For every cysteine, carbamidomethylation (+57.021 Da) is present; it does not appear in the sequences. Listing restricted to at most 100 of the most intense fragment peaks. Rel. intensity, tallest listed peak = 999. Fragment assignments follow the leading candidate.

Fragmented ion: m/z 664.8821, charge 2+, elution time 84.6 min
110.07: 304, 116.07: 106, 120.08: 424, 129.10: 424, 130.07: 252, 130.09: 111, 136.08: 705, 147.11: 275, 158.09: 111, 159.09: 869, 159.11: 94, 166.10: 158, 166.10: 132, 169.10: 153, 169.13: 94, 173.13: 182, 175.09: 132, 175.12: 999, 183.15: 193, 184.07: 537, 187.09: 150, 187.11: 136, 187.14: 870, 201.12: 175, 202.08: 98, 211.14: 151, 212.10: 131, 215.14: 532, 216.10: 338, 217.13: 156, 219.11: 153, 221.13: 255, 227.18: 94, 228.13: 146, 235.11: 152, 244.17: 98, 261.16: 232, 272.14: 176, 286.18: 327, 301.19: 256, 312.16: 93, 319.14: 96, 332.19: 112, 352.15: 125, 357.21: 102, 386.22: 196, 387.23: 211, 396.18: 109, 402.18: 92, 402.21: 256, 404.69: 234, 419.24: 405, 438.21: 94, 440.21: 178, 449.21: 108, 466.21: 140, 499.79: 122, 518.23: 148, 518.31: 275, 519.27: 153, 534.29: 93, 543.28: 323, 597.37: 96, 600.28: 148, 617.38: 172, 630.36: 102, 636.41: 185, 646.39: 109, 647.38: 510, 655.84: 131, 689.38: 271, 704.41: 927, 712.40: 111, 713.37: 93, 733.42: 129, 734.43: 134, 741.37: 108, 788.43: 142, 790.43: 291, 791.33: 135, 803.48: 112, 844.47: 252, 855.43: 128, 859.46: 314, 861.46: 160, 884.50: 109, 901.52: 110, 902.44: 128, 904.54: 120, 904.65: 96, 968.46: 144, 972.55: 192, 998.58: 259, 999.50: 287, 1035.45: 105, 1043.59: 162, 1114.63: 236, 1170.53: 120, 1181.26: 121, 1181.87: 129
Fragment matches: 147.11 = y1 +K, 597.37 = y5, 712.40 = y6 +D, 859.46 = y7 +F, 972.55 = y8 +L, 1043.59 = y9 +A, 1114.63 = y10 +A, 215.14 = b2 +TL, 286.18 = b3 +A, 357.21 = b4 +A, 129.10 = y1-H2O, 130.09 = y1-NH3, 187.14 = a2, 110.07 = immonium H, 120.08 = immonium F
Candidate: TLAALFDSHIIK
Confidence: confident
Other candidates: none
PTMs: none
Molecular formula: C62H101N15O17
Theoretical neutral mass: 1327.7500 Da
Mass error: -0.3 ppm
Backbone bonds with an ion: 7 of 11
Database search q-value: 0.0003
Likely co-fragmented peptide: AGWSFVHSSQTVSVVPFR, charge 3, m/z 664.34; its peaks: 175.12 = y1, 402.18 = b4, 419.24 = y3, 518.31 = y4, 617.38 = y5, 704.41 = y6, 803.48 = y7

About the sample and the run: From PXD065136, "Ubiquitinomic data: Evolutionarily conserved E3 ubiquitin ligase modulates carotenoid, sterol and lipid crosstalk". Taxon: Phaffia rhodozyma. Sample conditions: strain: CBS 6938; material: cells; time: 12 h culture; extract: K-ε-GG ubiquitin remnant peptide enrichment. The digestion used trypsin. Measured on Q Exactive HF-X (HCD).